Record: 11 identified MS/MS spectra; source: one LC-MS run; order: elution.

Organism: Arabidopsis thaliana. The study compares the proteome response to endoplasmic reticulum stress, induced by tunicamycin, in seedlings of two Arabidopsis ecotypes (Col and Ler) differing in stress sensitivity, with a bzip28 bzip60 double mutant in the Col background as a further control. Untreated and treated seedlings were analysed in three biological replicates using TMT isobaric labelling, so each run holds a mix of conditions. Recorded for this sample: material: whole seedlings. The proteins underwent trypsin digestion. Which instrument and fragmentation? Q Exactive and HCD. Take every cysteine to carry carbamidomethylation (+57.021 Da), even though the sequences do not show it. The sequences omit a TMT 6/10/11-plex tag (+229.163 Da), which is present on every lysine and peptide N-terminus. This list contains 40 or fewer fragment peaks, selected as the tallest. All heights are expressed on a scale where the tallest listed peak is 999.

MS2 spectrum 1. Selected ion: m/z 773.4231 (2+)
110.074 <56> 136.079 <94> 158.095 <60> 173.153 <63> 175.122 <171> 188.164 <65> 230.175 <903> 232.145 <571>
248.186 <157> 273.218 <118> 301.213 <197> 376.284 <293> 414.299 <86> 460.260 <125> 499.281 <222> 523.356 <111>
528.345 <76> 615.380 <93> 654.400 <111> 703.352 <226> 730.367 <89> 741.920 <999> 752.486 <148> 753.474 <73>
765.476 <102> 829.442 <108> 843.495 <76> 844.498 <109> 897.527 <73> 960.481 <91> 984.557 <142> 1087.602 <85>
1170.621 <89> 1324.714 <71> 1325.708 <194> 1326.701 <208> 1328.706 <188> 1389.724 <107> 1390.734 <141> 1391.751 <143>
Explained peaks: 230.175 -> intact tag, 232.145 -> y2, 703.352 -> y7, 301.213 -> b1, 175.122 -> y1, 460.260 -> y4, 273.218 -> a1, 615.380 -> b4, 414.299 -> b2, 528.345 -> b3, 843.495 -> b6, 158.095 -> y1-NH3
Best match: AINSLN(+0.98)GADLDGR [near certain]
Observed mass: 1544.832 Da

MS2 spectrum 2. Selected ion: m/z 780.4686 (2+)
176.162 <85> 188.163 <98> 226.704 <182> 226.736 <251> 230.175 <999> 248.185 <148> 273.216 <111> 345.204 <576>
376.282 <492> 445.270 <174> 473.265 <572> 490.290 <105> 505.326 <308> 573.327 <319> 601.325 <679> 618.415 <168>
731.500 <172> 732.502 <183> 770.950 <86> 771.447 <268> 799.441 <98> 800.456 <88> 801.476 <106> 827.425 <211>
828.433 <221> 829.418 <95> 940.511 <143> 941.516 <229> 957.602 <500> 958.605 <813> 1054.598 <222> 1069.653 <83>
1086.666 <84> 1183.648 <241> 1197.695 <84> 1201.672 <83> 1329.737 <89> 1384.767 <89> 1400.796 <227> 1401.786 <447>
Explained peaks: 230.175 -> intact tag, 958.605 -> y6 iso1, 601.325 -> b3, 345.204 -> b1, 473.265 -> b2, 957.602 -> y6, 376.282 -> y1, 573.327 -> a3, 505.326 -> y2, 771.447 -> prec-NH3++ iso1, 941.516 -> b6 iso1, 828.433 -> b5 iso1, 827.425 -> b5, 732.502 -> y4 iso1, 445.270 -> a2, 731.500 -> y4, 618.415 -> y3, 940.511 -> b6, 799.441 -> a5, 800.456 -> a5 iso1, 770.950 -> prec-NH3++
Best match: DQQPELLEK picked at isotope +2 [near certain]
Observed mass: 1558.923 Da (M+2 peak)

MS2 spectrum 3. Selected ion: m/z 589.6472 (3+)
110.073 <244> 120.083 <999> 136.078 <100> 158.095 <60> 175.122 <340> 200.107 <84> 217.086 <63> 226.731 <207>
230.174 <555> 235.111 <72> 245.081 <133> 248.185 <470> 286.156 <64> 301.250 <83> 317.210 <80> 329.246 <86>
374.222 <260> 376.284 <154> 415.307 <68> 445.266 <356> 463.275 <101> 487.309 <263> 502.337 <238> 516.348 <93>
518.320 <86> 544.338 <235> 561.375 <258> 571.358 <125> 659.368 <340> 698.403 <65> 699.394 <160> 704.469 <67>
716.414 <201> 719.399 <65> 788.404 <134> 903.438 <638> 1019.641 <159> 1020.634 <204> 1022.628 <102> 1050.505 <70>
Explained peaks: 120.083 -> immonium F, 903.438 -> b6, 230.174 -> intact tag, 445.266 -> b2, 175.122 -> y1, 659.368 -> b4, 487.309 -> y4, 374.222 -> y3, 544.338 -> b3, 716.414 -> y6, 699.394 -> y6-NH3, 788.404 -> b5, 245.081 -> DE internal, 516.348 -> a3, 200.107 -> AQ internal, 317.210 -> b1, 1050.505 -> b7, 698.403 -> y6-H2O, 286.156 -> y2-NH3, 217.086 -> DE-CO internal, 158.095 -> y1-NH3
Best match: SQVDEDFQTIAQR picked at isotope +1 [near certain]
Observed mass: 1765.920 Da (M+1 peak)

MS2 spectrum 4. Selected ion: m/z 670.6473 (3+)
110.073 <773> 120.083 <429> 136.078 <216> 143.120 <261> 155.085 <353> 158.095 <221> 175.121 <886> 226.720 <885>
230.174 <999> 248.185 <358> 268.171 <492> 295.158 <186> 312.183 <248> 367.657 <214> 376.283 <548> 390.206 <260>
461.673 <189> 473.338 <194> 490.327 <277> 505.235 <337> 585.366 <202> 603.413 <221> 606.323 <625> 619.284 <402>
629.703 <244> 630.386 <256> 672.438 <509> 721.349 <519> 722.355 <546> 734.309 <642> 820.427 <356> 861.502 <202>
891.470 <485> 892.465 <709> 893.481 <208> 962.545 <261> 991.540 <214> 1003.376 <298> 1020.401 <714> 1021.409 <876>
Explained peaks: 230.174 -> intact tag, 175.121 -> y1, 1021.409 -> b7 iso1, 110.073 -> immonium H, 1020.401 -> b7, 734.309 -> b4, 606.323 -> y4, 721.349 -> y5, 891.470 -> y7, 120.083 -> immonium F, 619.284 -> b3, 820.427 -> y6, 505.235 -> b2, 1003.376 -> b7-NH3, 390.206 -> b1, 312.183 -> y2, 158.095 -> y1-NH3, 295.158 -> y2-NH3
Best match: CN(+0.98)NDNGDVAVDFFHR [very likely]; alternatively CNN(+0.98)DNGDVAVDFFHR [long shot]
Too few site-determining ions to place the modification firmly.
Observed mass: 2008.920 Da

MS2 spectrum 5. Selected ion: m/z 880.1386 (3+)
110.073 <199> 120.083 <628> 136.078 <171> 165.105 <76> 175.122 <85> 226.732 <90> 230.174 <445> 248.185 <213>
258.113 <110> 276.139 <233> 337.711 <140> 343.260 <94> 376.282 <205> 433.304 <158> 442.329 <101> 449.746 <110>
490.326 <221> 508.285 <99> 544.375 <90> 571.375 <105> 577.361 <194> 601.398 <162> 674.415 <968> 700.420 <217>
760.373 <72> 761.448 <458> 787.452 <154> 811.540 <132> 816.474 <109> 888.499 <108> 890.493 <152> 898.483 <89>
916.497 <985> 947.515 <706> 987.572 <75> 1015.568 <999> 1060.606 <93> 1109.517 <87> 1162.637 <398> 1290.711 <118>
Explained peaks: 1015.568 -> b7, 916.497 -> b6, 674.415 -> y5, 947.515 -> y8, 120.083 -> immonium F, 761.448 -> y6, 230.174 -> intact tag, 1162.637 -> b8, 276.139 -> FQ internal, 490.326 -> y3, 700.420 -> b4, 376.282 -> y1, 577.361 -> y4, 433.304 -> y2, 787.452 -> b5, 890.493 -> y7, 337.711 -> y5++, 1290.711 -> b9, 258.113 -> QE internal, 888.499 -> a6, 571.375 -> b3, 442.329 -> b2, 343.260 -> b1, 1060.606 -> y9, 898.483 -> b6-H2O, 987.572 -> a7
Best match: LVEESEVFQEGTIGESPSGGK picked at isotope +1 [near certain]
Observed mass: 2637.394 Da (M+1 peak)

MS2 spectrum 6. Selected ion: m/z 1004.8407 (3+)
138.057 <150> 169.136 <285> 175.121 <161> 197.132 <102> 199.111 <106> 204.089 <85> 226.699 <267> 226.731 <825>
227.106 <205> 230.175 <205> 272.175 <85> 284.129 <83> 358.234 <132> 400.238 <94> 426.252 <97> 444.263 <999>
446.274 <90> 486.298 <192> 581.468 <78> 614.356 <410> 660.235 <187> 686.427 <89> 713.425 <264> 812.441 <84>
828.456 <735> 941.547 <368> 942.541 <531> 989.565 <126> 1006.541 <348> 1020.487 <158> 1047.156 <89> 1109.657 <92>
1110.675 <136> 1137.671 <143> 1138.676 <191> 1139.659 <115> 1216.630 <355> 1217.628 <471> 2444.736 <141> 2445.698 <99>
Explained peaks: 444.263 -> y4, 828.456 -> b6, 1217.628 -> y11 iso1, 614.356 -> b4, 941.547 -> b7, 1216.630 -> y11, 169.136 -> PV-CO internal, 713.425 -> b5, 227.106 -> PE internal, 230.175 -> intact tag, 486.298 -> b3, 1138.676 -> b9 iso1, 660.235 -> PEGCTD internal, 175.121 -> y1, 1020.487 -> y9, 1137.671 -> b9, 358.234 -> b2, 199.111 -> PT internal, 197.132 -> PV internal, 426.252 -> y4-H2O, 1109.657 -> a9, 284.129 -> PEG internal
Best match: GAQQVN(+0.98)LPVPEGCTDPVAENFDPTAR [very likely]
Observed mass: 3011.500 Da

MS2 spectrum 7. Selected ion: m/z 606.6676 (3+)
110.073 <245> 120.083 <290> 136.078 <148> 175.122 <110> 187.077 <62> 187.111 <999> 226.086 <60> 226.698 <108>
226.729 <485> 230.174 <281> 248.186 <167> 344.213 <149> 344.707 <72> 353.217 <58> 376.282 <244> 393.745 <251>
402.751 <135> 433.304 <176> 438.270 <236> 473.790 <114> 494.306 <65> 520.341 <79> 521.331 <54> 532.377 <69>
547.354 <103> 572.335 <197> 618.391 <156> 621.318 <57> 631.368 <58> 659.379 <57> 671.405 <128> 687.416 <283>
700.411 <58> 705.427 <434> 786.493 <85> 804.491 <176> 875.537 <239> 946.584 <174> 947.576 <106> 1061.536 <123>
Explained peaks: 187.111 -> y2, 705.427 -> b5, 120.083 -> immonium F, 687.416 -> b5-H2O, 230.174 -> intact tag, 875.537 -> b7, 804.491 -> b6, 946.584 -> b8, 618.391 -> b4, 947.576 -> b8 iso1, 547.354 -> b3, 786.493 -> b6-H2O, 187.077 -> AD internal
Best match: FAVASVAAVSADAGGGAPA [very likely]
Observed mass: 1816.981 Da

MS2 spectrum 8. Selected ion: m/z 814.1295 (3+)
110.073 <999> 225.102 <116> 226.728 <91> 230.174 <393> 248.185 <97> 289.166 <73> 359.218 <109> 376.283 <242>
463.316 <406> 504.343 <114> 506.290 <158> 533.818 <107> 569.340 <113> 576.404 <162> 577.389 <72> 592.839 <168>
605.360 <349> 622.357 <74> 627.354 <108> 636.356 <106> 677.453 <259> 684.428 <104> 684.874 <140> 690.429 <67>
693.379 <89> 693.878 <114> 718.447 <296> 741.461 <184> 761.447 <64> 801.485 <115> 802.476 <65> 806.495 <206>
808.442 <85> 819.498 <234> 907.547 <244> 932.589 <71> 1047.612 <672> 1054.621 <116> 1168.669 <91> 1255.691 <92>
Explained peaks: 110.073 -> immonium H, 1047.612 -> b7, 463.316 -> y2, 230.174 -> intact tag, 605.360 -> b3, 718.447 -> b4, 677.453 -> y4, 907.547 -> y6, 376.283 -> y1, 819.498 -> b5, 806.495 -> y5, 592.839 -> b8++, 576.404 -> y3, 506.290 -> b2, 1054.621 -> y7, 225.102 -> HS internal, 801.485 -> b5-H2O, 693.878 -> b10++ iso1, 359.218 -> b1, 627.354 -> b9-H2O++, 636.356 -> b9++, 1255.691 -> y9, 1168.669 -> y8, 693.379 -> b10++, 808.442 -> b12-H2O++, 932.589 -> b6, 802.476 -> b5-H2O iso1
Best match: EFVLTLDHSNFTETISK picked at isotope +1 [near certain]
Observed mass: 2439.367 Da (M+1 peak)

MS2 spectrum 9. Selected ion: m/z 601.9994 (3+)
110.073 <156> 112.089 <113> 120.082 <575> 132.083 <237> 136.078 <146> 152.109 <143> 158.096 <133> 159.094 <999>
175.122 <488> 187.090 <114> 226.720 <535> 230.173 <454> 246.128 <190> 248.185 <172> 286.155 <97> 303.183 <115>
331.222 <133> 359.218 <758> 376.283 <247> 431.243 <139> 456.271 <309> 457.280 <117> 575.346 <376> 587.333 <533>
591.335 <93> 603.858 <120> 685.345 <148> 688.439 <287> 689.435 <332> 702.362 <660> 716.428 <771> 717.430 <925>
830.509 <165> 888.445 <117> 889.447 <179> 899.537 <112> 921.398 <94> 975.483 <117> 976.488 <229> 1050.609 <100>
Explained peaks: 159.094 -> immonium W, 716.428 -> b4, 359.218 -> b1, 702.362 -> y6, 120.082 -> immonium F, 587.333 -> y5, 175.122 -> y1, 230.173 -> intact tag, 575.346 -> a3, 456.271 -> b2, 688.439 -> a4, 685.345 -> y6-NH3, 431.243 -> y3, 158.096 -> y1-NH3, 331.222 -> a1, 457.280 -> b2 iso1, 975.483 -> y8, 888.445 -> y7, 303.183 -> y2, 112.089 -> immonium R-NH3, 286.155 -> y2-NH3
Best match: EPFLISWN(+0.98)GVQQR [near certain]
Observed mass: 1802.976 Da

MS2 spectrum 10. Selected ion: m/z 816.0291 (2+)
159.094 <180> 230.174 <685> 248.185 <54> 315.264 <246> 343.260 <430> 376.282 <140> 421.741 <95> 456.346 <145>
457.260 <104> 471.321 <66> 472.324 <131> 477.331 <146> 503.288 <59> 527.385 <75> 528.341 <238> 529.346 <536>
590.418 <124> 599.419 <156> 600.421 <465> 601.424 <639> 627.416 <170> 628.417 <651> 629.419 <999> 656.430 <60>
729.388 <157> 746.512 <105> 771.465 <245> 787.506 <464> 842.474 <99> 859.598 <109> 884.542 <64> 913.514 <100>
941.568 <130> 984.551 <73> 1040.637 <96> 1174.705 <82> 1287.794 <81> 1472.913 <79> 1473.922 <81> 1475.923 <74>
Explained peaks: 230.174 -> intact tag, 343.260 -> b1, 315.264 -> a1, 771.465 -> b5, 477.331 -> y2, 456.346 -> b2, 376.282 -> y1, 941.568 -> b7, 590.418 -> y3, 859.598 -> y6, 746.512 -> y5, 1040.637 -> b8, 1174.705 -> y9, 1287.794 -> y10, 527.385 -> b3, 884.542 -> b6, 656.430 -> b4
Best match: IIAEDLGVITK picked at isotope +1 [near certain]
Observed mass: 1630.044 Da (M+1 peak)

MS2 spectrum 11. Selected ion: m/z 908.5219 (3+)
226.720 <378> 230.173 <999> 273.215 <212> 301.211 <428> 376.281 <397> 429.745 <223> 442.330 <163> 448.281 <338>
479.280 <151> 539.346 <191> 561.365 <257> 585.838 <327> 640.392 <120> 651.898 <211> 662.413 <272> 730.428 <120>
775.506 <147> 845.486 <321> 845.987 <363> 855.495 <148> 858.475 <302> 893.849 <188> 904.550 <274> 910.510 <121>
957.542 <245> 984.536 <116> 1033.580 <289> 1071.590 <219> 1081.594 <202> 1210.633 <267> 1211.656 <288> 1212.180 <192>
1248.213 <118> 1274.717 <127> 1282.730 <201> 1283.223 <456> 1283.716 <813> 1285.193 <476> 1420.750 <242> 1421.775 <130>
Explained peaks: 230.173 -> intact tag, 301.211 -> b1, 376.281 -> y1, 845.987 -> y12++ iso1, 448.281 -> b2, 845.486 -> y12++, 1033.580 -> b7, 1211.656 -> y18++, 904.550 -> b6, 662.413 -> b4, 1210.633 -> y8, 561.365 -> b3, 1420.750 -> y10, 273.215 -> a1, 651.898 -> b9++, 1081.594 -> y16++, 539.346 -> y2, 855.495 -> y5, 775.506 -> b5, 1421.775 -> y10 iso1, 640.392 -> y3, 984.536 -> y6
Best match: AFLTLEELRPLPEETNTYK picked at isotope +1 [near certain]
Observed mass: 2722.544 Da (M+1 peak)